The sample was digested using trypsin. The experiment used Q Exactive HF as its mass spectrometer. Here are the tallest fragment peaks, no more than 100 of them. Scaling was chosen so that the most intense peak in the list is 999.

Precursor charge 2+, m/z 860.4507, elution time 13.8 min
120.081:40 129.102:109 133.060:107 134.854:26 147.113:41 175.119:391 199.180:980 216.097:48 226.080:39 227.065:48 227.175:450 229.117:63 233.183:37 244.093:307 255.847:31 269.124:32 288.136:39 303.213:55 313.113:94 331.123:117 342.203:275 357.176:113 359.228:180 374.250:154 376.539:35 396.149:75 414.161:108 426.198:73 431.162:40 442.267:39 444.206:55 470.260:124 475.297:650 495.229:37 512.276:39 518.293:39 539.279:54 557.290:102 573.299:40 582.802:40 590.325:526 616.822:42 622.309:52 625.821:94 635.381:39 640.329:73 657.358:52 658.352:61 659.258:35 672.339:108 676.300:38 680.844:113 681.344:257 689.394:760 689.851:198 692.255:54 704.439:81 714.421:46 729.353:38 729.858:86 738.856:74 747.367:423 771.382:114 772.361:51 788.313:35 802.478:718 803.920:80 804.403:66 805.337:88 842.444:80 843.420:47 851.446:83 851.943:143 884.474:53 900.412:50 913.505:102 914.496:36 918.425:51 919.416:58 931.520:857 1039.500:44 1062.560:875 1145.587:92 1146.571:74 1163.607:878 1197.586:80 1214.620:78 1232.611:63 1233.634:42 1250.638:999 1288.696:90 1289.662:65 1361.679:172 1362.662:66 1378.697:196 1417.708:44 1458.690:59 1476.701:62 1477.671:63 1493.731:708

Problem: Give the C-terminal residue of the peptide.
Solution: Arginine, R.

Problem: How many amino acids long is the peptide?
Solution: 15 residues long.

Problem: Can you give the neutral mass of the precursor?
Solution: 1718.887 Da; that is (m/z − 1.00728) times 2.

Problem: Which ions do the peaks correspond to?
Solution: 175.119 = y1, 199.180 = a2, 216.097 = internal QS, 227.175 = b2, 229.117 = internal ID, 244.093 = internal DQ, 303.213 = y2, 313.113 = internal DQS-18, 331.123 = internal DQS, 342.203 = b3, 357.176 = internal IDQ, 374.250 = y3, 442.267 = a4, 444.206 = internal IDQS, 470.260 = b4, 475.297 = y4, 539.279 = b5-18, 557.290 = b5, 573.299 = y5-17, 590.325 = y5, 616.822 = y11-18^2, 625.821 = y11^2, 640.329 = b6-18, 680.844 = y12-18^2, 681.344 = y12-17^2, 689.394 = y6, 689.851 = y12^2, 738.856 = y13-17^2, 747.367 = y13^2, 772.361 = b7-17, 802.478 = y7, 851.446 = prec-18^2, 851.943 = prec-17^2, 900.412 = b8-18, 913.505 = y8-18, 914.496 = y8-17, 918.425 = b8, 931.520 = y8, 1062.560 = y9, 1145.587 = y10-18, 1146.571 = y10-17, 1163.607 = y10, 1250.638 = y11, 1361.679 = y12-17, 1378.697 = y12, 1476.701 = y13-17, 1493.731 = y13

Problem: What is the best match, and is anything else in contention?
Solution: LIDQSTMEIVDTAKR
Est. probability: 99%

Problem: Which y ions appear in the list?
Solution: y1, y2, y3, y4, y5, y6, y7, y8, y9, y10, y11, y12 and y13.

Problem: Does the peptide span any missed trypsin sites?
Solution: Yes: after K14 (1 in all).

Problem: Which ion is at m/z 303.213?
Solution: That's y2 at m/z 303.213, in other words the last 2 residues (KR), charge 1+.

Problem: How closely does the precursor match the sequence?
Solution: By calculation the m/z is 860.4509, which means an error of -0.3 ppm.